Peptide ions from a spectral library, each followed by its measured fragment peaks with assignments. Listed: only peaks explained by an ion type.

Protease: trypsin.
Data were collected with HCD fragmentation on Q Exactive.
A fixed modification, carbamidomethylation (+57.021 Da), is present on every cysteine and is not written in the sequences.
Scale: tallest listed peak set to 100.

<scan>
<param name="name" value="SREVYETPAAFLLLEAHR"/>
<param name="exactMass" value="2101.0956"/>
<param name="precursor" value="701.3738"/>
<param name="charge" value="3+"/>
<productMz>169.097 175.119 199.181 201.123 215.139 227.175 229.119 233.165 235.144 240.134 243.135 261.160 263.139 293.113 312.179 383.215 424.201 433.206 472.253 472.728 481.733 512.258 517.252 552.770 625.343 626.303 635.315 738.427 764.358 837.412 847.394 851.510 865.404 998.578 1005.502 1033.495 1069.616 1104.533 1140.651 1223.602 1237.707 1251.601 1364.686</productMz>
<abundance>21 59 31 22 9 19 9 14 70 28 8 8 20 10 11 35 9 10 9 9 10 51 14 21 86 13 12 100 36 11 27 54 58 37 8 25 23 58 12 16 14 38 12</abundance>
<ion>"internal-PA" "y1" "internal-LL-CO" "internal-EV-CO" "internal-LE-CO" "internal-LL" "internal-EV" "internal-FL-CO" "internal-VY-CO" "internal-PAA" "internal-LE" "internal-FL" "internal-VY" "internal-YE" "y2" "y3" "b7-H2O++" "b7++" "b4" "b8-H2O++" "b8++" "y4" "b9++" "b10++" "y5" "b11++" "b5" "y6" "b6" "a7" "b7-H2O" "y7" "b7" "y8" "a9" "b9" "y9" "b10" "y10" "a11" "y11" "b11" "b12"</ion>
</scan>
Est. probability: 99%

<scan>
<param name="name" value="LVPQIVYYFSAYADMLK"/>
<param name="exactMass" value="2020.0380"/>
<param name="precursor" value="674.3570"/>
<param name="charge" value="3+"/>
<productMz>147.113 159.076 185.165 197.128 198.123 207.112 213.159 217.097 226.118 235.107 242.149 247.074 260.196 299.138 318.111 322.139 327.133 339.202 350.134 376.223 391.236 410.274 421.171 426.199 431.195 438.270 481.175 488.252 506.263 551.354 577.301 601.333 650.420 740.364 764.396 811.399 813.485 898.432 1045.503 1208.565 1371.631</productMz>
<abundance>20 6 63 3 12 20 22 10 100 14 7 3 14 11 11 6 9 94 25 7 23 11 6 6 3 63 6 4 22 8 38 39 4 59 28 33 8 49 27 11 8</abundance>
<ion>"y1" "internal-SA" "a2" "internal-VP" "internal-PQ-CO" "internal-FS-CO" "b2" "internal-FS-H2O" "internal-PQ" "internal-FS" "internal-QI" "internal-DM" "y2" "internal-YY-CO" "internal-ADM" "internal-SAY" "internal-YY" "internal-PQI" "internal-YAD" "internal-IVY" "y3" "a4" "internal-AYAD" "internal-VYY" "internal-ADML" "b4" "internal-YADM" "y4-H2O" "y4" "b5" "y5" "internal-PQIVY" "b6" "y6" "internal-PQIVYY" "y7" "b7" "y8" "y9" "y10" "y11"</ion>
</scan>
Est. probability: 90%

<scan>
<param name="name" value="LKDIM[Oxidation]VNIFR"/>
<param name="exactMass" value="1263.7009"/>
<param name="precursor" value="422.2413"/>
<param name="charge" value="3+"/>
<productMz>88.040 112.087 120.081 158.092 175.119 200.139 201.123 214.118 228.134 229.118 242.186 244.129 261.127 305.161 309.169 322.187 339.202 357.213 376.153 400.907 435.271 442.303 470.297 504.248 532.287 544.317 549.314 553.335 567.803 576.316 617.332 631.355 648.382 716.400 731.421 959.531</productMz>
<abundance>7 7 38 15 75 16 26 12 11 9 14 7 8 29 14 80 6 25 21 7 80 6 22 15 21 18 100 42 8 12 28 13 48 7 8 6</abundance>
<ion>"imm D" "imm R-NH3" "imm F" "y1-NH3" "y1" "internal-NI-CO" "internal-DI-CO" "internal-VN" "internal-NI" "internal-DI" "b2" "internal-KD" "internal-IM[Oxidation]" "y2-NH3" "b5++" "y2" "b3-H2O" "b3" "internal-DIM[Oxidation]" "parent-CH4SO+++" "y3" "a4" "b4" "internal-KDIM[Oxidation]" "y4-NH3" "y9-CH4SO++" "y4" "b5-CH4SO" "y9-NH3++" "y9++" "b5" "y5-NH3" "y5" "b6" "y6-CH4SO" "y8-CH4SO"</ion>
</scan>
Est. probability: 99%